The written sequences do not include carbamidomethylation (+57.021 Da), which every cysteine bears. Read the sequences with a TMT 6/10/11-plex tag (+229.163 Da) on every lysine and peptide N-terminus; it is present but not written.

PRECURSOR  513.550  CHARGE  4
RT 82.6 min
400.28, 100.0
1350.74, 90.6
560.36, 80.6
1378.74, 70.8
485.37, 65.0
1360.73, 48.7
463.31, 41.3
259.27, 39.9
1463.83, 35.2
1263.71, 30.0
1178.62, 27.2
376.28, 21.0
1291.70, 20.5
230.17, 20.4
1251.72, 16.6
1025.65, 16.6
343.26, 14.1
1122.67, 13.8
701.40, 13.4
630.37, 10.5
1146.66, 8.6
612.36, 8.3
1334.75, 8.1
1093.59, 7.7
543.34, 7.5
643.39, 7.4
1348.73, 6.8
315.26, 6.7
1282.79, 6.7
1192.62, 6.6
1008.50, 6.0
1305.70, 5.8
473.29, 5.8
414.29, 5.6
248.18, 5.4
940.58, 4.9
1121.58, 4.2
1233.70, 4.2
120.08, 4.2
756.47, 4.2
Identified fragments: 230.17 (intact tag), 315.26 (a1+), 343.26 (b1+), 376.28 (y1+), 414.29 (b2+), 463.31 (y2+), 543.34 (b3+), 560.36 (y3+), 612.36 (b4-H2O+), 630.37 (b4+), 701.40 (b5+), 1178.62 (b10+), 1233.70 (y10-H2O+), 1251.72 (y10+), 1263.71 (a11+), 1291.70 (b11+), 1350.74 (a12+), 1360.73 (b12-H2O+), 1378.74 (b12+)
Putative peptide: IAESAVEGIGLSIPSK plus a sodium ion in place of a proton (+21.982 Da), site not determined, probability 90%
Protein match: Uncharacterized serine protease YyxA (yyxA, P39668) | Residues: 262-277 | Protein's organism: Bacillus subtilis

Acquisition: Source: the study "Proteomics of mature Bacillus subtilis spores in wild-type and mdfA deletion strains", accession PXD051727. The sample comes from Bacillus subtilis PY79. Spores lysed in 8 M urea, reduced with TCEP, alkylated with chloroacetamide, digested with LysC and trypsin, C18 desalted, TMT10plex labelled, high-pH reversed-phase fractionated into 8 fractions; nano-UPLC C18 with Orbitrap Fusion Lumos HCD data-dependent acquisition. Cleaved with trypsin.